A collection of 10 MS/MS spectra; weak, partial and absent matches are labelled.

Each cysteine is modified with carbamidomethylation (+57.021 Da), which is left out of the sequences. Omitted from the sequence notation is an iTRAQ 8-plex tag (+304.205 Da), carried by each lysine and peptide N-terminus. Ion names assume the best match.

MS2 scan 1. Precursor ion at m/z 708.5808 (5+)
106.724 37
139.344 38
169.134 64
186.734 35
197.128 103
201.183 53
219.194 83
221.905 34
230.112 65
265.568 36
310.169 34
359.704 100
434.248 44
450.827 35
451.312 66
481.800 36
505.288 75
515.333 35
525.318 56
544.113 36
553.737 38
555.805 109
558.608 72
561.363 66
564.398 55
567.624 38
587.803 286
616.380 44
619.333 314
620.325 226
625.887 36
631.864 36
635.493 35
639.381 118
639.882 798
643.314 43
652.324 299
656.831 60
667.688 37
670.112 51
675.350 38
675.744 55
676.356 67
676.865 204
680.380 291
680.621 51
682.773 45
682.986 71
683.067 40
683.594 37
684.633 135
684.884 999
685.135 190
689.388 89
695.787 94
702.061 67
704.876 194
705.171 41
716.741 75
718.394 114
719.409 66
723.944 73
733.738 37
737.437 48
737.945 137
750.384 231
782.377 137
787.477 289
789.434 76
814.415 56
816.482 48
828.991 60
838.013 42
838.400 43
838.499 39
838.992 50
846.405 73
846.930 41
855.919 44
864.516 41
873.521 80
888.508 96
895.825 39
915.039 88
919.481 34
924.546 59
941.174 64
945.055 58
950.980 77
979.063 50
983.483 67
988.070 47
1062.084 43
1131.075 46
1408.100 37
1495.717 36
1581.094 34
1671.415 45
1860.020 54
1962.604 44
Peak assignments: 587.803: y10^2+; 652.324: y11^2+ +E; 782.377: y13^2+ +M(+15.99)L; 846.405: y14^2+ +Q; 434.248: b1 +E; 505.288: b2 +A; 619.333: b3 +N; 718.394: b4 +V; 789.434: b5 +A; 639.882: b7^2+ +GK; 737.945: b9^2+ +PV; 787.477: b10^2+ +V; 838.013: b11^2+ +T; 873.521: b12^2+ +A; 988.070: b14^2+ +TQ; 555.805: y10-CH4SO^2+; 620.325: y11-CH4SO^2+; 643.314: y11-H2O^2+; 750.384: y13-CH4SO^2+; 814.415: y14-CH4SO^2+; 828.991: b11-H2O^2+; 864.516: b12-H2O^2+; 915.039: b13-H2O^2+; 979.063: b14-H2O^2+; 561.363: AGK internal; 719.409: b4 M+1
Top hit: EANVAGKPVVTATQM(+15.99)LESM(+15.99)VTNPRPTR selected as M+1
Est. probability: 60%
Alternative assignments: EANVAGKPVVTATQ(+0.98)M(+15.99)LESM(+15.99)VTNPRPTR (prob. 30%)
Either deamidation, or the instrument picked a heavier isotope.

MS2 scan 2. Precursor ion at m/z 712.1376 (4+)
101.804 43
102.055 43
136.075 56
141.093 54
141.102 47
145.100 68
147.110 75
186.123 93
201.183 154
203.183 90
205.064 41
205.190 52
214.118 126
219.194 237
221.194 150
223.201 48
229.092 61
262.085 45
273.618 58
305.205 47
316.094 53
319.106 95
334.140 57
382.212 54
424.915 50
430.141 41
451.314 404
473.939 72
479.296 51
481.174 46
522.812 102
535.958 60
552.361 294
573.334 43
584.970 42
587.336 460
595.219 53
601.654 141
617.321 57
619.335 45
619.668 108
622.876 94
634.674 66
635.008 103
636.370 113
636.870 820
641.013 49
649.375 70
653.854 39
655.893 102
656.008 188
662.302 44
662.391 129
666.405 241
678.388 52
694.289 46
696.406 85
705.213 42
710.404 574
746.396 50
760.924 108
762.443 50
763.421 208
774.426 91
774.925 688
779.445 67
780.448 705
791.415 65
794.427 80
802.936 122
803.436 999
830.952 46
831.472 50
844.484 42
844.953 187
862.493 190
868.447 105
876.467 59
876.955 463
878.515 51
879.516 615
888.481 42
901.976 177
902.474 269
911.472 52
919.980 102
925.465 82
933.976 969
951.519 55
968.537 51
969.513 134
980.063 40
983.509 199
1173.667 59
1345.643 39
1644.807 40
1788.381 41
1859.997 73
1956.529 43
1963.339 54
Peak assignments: 451.314: y1 +K; 552.361: y2 +T; 666.405: y3 +N; 780.448: y4 +N; 879.516: y5 +V; 479.296: b3^2+ +GKY; 522.812: b4^2+ +S; 1173.667: b5 +E; 587.336: b5^2+; 636.870: b6^2+ +V; 710.404: b7^2+ +F; 774.925: b8^2+ +E; 803.436: b9^2+ +G; 876.955: b10^2+ +M(+15.99); 933.976: b11^2+ +N; 983.509: b12^2+ +V; 649.375: y3-NH3; 762.443: y4-H2O; 763.421: y4-NH3; 382.212: y4-NH3^2+; 862.493: y5-NH3; 794.427: b9-H2O^2+; 868.447: b10-NH3^2+; 925.465: b11-NH3^2+; 186.123: NV-CO internal; 205.064: GM(+15.99) internal; 214.118: NV internal; 229.092: NN internal; 262.085: M(+15.99)N internal; 319.106: GM(+15.99)N internal; 334.140: FEG internal; 481.174: FEGM(+15.99) internal; 102.055: immonium E; 136.075: immonium Y
Top hit: GKYSEVFEGM(+15.99)NVVNNTK selected as M+1
Est. probability: 99%

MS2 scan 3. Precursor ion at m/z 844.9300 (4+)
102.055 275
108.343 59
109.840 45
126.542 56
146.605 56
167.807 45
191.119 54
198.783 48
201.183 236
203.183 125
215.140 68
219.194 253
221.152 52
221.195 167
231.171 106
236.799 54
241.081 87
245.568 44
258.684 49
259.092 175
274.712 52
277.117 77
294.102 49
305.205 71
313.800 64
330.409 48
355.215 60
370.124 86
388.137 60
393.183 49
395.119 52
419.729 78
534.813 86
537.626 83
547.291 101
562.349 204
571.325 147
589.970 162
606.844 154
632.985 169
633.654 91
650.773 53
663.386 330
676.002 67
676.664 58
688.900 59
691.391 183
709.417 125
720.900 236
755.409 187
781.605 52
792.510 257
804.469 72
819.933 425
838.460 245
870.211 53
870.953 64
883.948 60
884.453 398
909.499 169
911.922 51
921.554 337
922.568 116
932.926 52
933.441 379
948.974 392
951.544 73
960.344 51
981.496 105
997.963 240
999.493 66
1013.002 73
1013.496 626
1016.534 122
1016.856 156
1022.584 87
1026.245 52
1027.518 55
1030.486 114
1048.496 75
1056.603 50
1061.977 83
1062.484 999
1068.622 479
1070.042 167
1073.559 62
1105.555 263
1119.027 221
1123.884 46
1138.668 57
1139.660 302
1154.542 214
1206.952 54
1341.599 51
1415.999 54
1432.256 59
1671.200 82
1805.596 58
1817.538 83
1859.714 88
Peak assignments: 231.171: y2 +LV; 792.510: y4 +KE; 921.554: y5 +E; 1068.622: y6 +F; 534.813: y6^2+; 1139.660: y7 +A; 691.391: y9^2+ +EL; 571.325: b5^2+; 606.844: b6^2+ +A; 663.386: b7^2+ +L; 720.900: b8^2+ +D; 933.441: b11^2+ +S(+79.97)EE; 997.963: b12^2+ +E; 1062.484: b13^2+ +E; 1119.027: b14^2+ +L; 1154.542: b15^2+ +A; 755.409: b9-H3PO4^2+; 819.933: b10-H3PO4^2+; 884.453: b11-H3PO4^2+; 948.974: b12-H3PO4^2+; 1013.496: b13-H3PO4^2+; 1070.042: b14-H3PO4^2+; 1105.555: b15-H3PO4^2+; 241.081: EE-H2O internal; 259.092: EE internal; 277.117: FE internal; 370.124: EEE-H2O internal; 388.137: EEE internal; 562.349: EK internal; 709.417: FEK internal; 804.469: EKEL internal; 838.460: FEKE internal; 102.055: immonium E; 922.568: y5 M+1
Top hit: M(+15.99)KAGEALDS(+79.97)EEEELAFEKELV selected as M+1
Est. probability: 99%

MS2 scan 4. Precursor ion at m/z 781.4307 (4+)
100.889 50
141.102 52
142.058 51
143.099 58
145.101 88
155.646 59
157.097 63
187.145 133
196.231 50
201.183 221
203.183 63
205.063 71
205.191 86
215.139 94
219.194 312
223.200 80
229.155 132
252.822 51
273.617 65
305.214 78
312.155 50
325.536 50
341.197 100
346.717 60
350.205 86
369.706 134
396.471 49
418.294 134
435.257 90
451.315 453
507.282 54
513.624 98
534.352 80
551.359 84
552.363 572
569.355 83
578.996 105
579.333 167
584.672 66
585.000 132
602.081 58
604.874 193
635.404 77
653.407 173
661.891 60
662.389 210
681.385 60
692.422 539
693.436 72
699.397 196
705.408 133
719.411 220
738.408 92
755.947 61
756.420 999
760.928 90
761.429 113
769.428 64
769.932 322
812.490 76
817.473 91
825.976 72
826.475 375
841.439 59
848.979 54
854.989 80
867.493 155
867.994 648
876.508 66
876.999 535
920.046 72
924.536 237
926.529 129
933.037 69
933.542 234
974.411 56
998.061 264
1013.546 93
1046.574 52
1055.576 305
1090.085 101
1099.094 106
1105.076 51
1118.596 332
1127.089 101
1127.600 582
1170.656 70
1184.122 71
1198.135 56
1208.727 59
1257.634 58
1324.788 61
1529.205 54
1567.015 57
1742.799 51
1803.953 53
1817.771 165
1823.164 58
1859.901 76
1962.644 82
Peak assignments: 451.315: y1 +K; 552.363: y2 +T; 699.397: y3 +M(+15.99); 350.205: y3^2+; 756.420: y4 +G; 435.257: y5^2+ +I; 926.529: y6 +G; 1013.546: y7 +S; 507.282: y7^2+; 1257.634: y9 +ED; 418.294: b1 +L; 705.408: b4 +TAD; 569.355: b5^2+ +K; 1208.727: b6 +A; 604.874: b6^2+; 662.389: b7^2+ +N(+0.98); 719.411: b8^2+ +N; 769.932: b9^2+ +T; 826.475: b10^2+ +L; 876.999: b11^2+ +T; 933.542: b12^2+ +I; 998.061: b13^2+ +E; 1055.576: b14^2+ +D; 1099.094: b15^2+ +S; 1127.600: b16^2+ +G; 534.352: y2-H2O; 635.404: y3-CH4SO; 681.385: y3-H2O; 341.197: y3-H2O^2+; 692.422: y4-CH4SO; 738.408: y4-H2O; 369.706: y4-H2O^2+; 760.928: b9-H2O^2+; 761.429: b9-NH3^2+; 817.473: b10-H2O^2+; 867.994: b11-H2O^2+; 924.536: b12-H2O^2+; 1046.574: b14-H2O^2+; 1090.085: b15-H2O^2+; 1118.596: b16-H2O^2+; 187.145: TL-CO internal; 205.063: GM(+15.99) internal; 215.139: TL internal; 305.214: tag ion; 693.436: y4-CH4SO M+1
Top hit: LTADKAN(+0.98)NTLTIEDSGIGM(+15.99)TK
Est. probability: 60%
Alternative assignments: LTADKANN(+0.98)TLTIEDSGIGM(+15.99)TK (prob. 30%)

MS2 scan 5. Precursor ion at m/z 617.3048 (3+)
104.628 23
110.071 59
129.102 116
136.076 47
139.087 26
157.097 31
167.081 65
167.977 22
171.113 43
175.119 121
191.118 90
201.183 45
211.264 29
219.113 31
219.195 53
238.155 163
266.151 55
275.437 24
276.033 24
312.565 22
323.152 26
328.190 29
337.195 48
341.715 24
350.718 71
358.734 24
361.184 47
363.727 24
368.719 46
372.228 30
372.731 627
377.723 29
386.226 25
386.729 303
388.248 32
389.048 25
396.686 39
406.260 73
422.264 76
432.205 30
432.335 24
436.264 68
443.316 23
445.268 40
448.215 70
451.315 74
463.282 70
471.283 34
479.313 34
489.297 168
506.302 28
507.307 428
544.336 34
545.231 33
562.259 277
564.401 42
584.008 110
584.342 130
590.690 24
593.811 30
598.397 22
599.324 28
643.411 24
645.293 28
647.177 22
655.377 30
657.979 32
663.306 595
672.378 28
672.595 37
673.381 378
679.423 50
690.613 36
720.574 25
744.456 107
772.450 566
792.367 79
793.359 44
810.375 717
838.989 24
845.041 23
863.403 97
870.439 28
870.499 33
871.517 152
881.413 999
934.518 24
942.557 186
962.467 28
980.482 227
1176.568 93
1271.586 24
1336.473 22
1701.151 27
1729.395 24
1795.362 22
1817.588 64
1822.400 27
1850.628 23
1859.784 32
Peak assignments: 175.119: y1 +R; 361.184: y3 +GE; 448.215: y4 +S; 562.259: y5 +N; 663.306: y6 +T; 810.375: y7 +F; 881.413: y8 +A; 980.482: y9 +V; 406.260: b1 +T; 507.307: b2 +T; 545.231: y5-NH3; 645.293: y6-H2O; 323.152: y6-H2O^2+; 792.367: y7-H2O; 396.686: y7-H2O^2+; 863.403: y8-H2O; 432.205: y8-H2O^2+; 962.467: y9-H2O; 489.297: b2-H2O; 673.381: b4-H3PO4; 772.450: b5-H3PO4; 871.517: b6-H3PO4; 942.557: b7-H3PO4; 479.313: a2; 171.113: VA internal; 191.118: AF-CO internal; 219.113: AF internal; 793.359: y7-H2O M+1
Top hit: TTPS(+79.97)VVAFTNSGER
Est. probability: 95%

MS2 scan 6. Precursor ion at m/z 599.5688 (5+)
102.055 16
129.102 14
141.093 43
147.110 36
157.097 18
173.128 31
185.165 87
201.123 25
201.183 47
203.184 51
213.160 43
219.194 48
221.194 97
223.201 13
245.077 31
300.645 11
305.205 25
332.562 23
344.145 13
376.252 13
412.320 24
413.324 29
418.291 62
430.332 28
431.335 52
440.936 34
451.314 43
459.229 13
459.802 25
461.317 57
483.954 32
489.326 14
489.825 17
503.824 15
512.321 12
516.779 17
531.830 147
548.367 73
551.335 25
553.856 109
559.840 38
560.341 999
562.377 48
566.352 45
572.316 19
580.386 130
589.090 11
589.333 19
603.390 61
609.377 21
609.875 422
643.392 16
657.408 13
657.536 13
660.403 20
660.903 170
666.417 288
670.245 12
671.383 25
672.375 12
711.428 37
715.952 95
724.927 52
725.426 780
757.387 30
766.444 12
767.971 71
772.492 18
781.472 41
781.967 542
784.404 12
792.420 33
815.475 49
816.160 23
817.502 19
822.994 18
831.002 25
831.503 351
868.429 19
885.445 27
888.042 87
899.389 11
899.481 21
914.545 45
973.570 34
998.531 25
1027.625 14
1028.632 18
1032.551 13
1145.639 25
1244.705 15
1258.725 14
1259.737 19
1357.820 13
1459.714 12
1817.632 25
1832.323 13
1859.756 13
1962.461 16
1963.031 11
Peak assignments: 451.314: y1 +K; 548.367: y2 +P; 459.802: y5^2+ +TRI; 531.830: y7^2+ +GS; 560.341: y8^2+ +G; 609.875: y9^2+ +V; 666.417: y10^2+ +L; 715.952: y11^2+ +V; 772.492: y12^2+ +I; 418.291: b1 +I; 489.326: b2 +A; 461.317: b3^2+ +K; 489.825: b4^2+ +G; 553.856: b5^2+ +Q; 603.390: b6^2+ +V; 660.903: b7^2+ +D; 725.426: b8^2+ +E; 781.967: b9^2+ +I; 831.503: b10^2+ +V; 888.042: b11^2+ +L; 551.335: y8-H2O^2+; 657.408: y10-H2O^2+; 822.994: b10-NH3^2+; 129.102: VG-CO internal; 157.097: VG internal; 185.165: IV-CO internal; 213.160: IV internal; 245.077: DE internal; 344.145: VDE internal; 102.055: immonium E; 305.205: tag ion
Top hit: IAKGQVDEIVLVGGSTRIPK selected as M+1
Est. probability: 99%

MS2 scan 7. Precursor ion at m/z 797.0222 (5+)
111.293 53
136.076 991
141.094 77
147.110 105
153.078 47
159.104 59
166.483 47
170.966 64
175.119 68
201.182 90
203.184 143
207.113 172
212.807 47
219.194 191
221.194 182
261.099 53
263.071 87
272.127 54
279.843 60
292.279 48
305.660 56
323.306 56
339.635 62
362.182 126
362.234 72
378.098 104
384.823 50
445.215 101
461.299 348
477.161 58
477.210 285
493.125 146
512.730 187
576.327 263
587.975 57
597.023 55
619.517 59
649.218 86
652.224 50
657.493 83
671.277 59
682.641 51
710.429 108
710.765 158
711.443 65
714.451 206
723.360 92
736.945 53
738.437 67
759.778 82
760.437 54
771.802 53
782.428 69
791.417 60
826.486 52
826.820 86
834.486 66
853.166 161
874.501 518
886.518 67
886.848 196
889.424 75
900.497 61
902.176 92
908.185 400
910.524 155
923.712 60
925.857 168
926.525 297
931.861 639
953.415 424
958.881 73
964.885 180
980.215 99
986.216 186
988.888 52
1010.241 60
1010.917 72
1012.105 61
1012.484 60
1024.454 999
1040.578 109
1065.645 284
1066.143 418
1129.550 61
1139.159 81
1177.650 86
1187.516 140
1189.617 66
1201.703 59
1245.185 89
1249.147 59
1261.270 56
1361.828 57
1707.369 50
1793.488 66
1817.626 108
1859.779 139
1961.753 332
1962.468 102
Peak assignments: 175.119: y1 +R; 714.451: y6; 926.525: y8 +PD; 1040.578: y9 +N; 736.945: y10^2+ +K; 1065.645: y13^2+ +PQK; 710.765: y13^3+; 1139.159: y14^2+ +M(+15.99); 759.778: y14^3+; 826.486: y16^3+ +SL; 874.501: y18^3+ +GS; 908.185: y19^3+ +T; 931.861: y20^3+ +A; 986.216: y21^3+ +Y; 362.234: b1 +G; 461.299: b2 +V; 576.327: b3 +D; 723.360: b4 +M(+15.99); 953.415: b6 +DD; 1024.454: b7 +A; 1187.516: b8 +Y; 889.424: b6-CH4SO; 263.071: DM(+15.99) internal; 378.098: DM(+15.99)D internal; 445.215: SLM(+15.99)P internal; 477.161: VDM(+15.99)D internal; 493.125: DM(+15.99)DD internal; 136.076: immonium Y; 826.820: y16^3+ M+1; 1066.143: y13^2+ M+1
Top hit: GVDM(+15.99)DDAYATGSSLM(+15.99)PQKKNPDALELLR selected as M+1
Est. probability: 95%

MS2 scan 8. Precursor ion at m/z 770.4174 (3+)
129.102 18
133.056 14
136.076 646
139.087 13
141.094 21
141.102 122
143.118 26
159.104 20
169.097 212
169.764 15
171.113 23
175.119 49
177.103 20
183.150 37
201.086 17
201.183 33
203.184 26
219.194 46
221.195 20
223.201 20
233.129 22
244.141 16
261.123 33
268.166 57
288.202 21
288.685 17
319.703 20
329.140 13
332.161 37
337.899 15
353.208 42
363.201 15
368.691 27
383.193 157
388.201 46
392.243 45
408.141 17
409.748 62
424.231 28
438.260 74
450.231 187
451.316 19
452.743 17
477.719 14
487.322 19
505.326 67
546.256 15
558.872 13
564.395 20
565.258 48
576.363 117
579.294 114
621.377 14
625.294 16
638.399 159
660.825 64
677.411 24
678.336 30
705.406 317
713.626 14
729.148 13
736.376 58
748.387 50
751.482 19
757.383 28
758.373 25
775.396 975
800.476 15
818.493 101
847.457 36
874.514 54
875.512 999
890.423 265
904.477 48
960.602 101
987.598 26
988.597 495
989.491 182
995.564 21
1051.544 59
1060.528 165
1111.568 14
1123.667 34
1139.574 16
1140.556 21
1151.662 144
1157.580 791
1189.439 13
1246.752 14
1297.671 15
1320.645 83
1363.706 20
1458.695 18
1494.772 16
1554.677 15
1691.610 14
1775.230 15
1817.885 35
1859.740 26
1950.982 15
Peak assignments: 175.119: y1 +R; 363.201: y3 +TS; 450.231: y4 +S; 565.258: y5 +D; 678.336: y6 +L; 775.396: y7 +P; 388.201: y7^2+; 890.423: y8 +D; 989.491: y9 +V; 1060.528: y10 +A; 1157.580: y11 +P; 579.294: y11^2+; 1320.645: y12 +Y; 660.825: y12^2+; 392.243: b1 +S; 505.326: b2 +I; 576.363: b3 +A; 705.406: b4 +E; 818.493: b5 +L; 875.512: b6 +G; 988.597: b7 +I; 1151.662: b8 +Y; 244.141: y2-H2O; 757.383: y7-H2O; 758.373: y7-NH3; 1139.574: y11-H2O; 1140.556: y11-NH3; 487.322: b2-H2O; 800.476: b5-H2O; 677.411: a4; 960.602: a7; 1123.667: a8; 141.102: PA-CO internal; 143.118: LG-CO internal; 169.097: PA internal; 171.113: LG internal; 201.086: AE internal; 233.129: YP-CO internal; 261.123: YP internal; 268.166: PAV internal; 332.161: YPA internal; 383.193: PAVD internal; 136.076: immonium Y
Top hit: SIAELGIYPAVDPLDSTSR selected as M+1
Est. probability: 99%

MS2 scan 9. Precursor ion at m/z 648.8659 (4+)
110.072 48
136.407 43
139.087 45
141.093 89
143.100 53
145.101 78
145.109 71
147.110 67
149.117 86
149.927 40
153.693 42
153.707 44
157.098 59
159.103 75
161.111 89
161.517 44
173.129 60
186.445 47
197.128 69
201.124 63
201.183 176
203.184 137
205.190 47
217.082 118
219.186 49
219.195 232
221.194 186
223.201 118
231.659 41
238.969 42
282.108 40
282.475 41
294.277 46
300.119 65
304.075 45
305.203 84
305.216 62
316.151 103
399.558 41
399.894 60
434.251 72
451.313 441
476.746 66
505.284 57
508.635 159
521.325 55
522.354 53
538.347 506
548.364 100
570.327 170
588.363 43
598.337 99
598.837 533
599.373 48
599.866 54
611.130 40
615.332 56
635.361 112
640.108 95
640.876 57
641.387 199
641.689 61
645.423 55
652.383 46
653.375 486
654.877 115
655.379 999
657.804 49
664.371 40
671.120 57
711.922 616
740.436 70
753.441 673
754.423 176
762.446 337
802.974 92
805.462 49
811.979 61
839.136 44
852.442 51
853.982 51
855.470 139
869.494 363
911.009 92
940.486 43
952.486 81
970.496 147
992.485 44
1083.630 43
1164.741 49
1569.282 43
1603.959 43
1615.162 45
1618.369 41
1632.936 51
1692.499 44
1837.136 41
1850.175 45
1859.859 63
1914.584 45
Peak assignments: 451.313: y1 +K; 538.347: y2 +S; 653.375: y3 +D; 754.423: y4 +T; 855.470: y5 +T; 970.496: y6 +D; 434.251: b1 +E; 505.284: b2 +A; 570.327: b5^2+ +SKD; 598.837: b6^2+ +G; 655.379: b7^2+ +I; 711.922: b8^2+ +L; 762.446: b9^2+ +T; 811.979: b10^2+ +V; 869.494: b11^2+ +D; 521.325: y2-NH3; 635.361: y3-H2O; 952.486: y6-H2O; 476.746: y6-H2O^2+; 753.441: b9-H2O^2+; 802.974: b10-H2O^2+; 911.009: b12-H2O^2+; 173.129: TV-CO internal; 201.124: TV internal; 217.082: DT internal; 316.151: TVD internal; 305.216: tag ion
Top hit: EASKDGILTVDTTDSK
Est. probability: 99%

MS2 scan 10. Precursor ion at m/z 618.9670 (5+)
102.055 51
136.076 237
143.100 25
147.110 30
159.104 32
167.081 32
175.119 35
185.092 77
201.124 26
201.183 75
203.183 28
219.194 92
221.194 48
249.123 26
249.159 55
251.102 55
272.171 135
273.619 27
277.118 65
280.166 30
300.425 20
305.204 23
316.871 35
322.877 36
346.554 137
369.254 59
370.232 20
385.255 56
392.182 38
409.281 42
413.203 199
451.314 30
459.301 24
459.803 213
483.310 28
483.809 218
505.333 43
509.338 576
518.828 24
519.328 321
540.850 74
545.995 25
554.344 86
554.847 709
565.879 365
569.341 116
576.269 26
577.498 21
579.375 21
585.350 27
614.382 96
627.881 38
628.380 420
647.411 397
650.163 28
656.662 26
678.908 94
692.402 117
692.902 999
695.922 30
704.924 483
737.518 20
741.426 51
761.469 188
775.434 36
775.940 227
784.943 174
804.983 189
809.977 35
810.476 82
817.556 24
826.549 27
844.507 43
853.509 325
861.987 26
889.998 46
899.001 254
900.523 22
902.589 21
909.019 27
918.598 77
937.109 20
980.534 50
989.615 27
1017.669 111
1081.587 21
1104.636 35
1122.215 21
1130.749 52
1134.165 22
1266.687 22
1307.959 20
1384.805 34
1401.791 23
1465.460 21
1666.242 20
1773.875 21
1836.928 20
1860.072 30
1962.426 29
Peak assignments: 175.119: y1 +R; 272.171: y2 +P; 385.255: y3 +I; 817.556: y4 +K; 409.281: y4^2+; 918.598: y5 +T; 459.803: y5^2+; 1017.669: y6 +V; 509.338: y6^2+; 1130.749: y7 +I; 565.879: y7^2+; 647.411: y8^2+ +Y; 704.924: y9^2+ +D; 761.469: y10^2+ +L; 804.983: y11^2+ +S; 853.509: y12^2+ +P; 569.341: y12^3+; 737.518: b1 +K; 369.254: b1^2+; 483.809: b3^2+ +TQ; 519.328: b4^2+ +A; 554.847: b5^2+ +A; 628.380: b6^2+ +F; 1384.805: b7 +E; 692.902: b7^2+; 741.426: b8^2+ +P; 784.943: b9^2+ +S; 899.001: b11^2+ +LD; 980.534: b12^2+ +Y; 695.922: y9-H2O^2+; 844.507: y12-H2O^2+; 909.019: y13-H2O^2+; 775.940: b9-H2O^2+; 889.998: b11-H2O^2+; 167.081: PS-H2O internal; 185.092: PS internal; 201.124: SL internal; 249.123: FE-CO internal; 277.118: FE internal; 392.182: LDY internal; 413.203: PSLD internal; 576.269: PSLDY internal; 102.055: immonium E; 136.076: immonium Y
Top hit: KTQAAFEPSLDYIVTKIPR selected as M+1
Est. probability: 99%

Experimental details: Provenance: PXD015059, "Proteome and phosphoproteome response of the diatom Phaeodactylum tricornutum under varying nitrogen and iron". Sample: Phaeodactylum tricornutum. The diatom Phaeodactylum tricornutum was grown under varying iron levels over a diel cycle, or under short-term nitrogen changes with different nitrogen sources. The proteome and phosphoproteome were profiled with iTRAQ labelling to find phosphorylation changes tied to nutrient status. The measurements were made on LTQ Orbitrap Velos.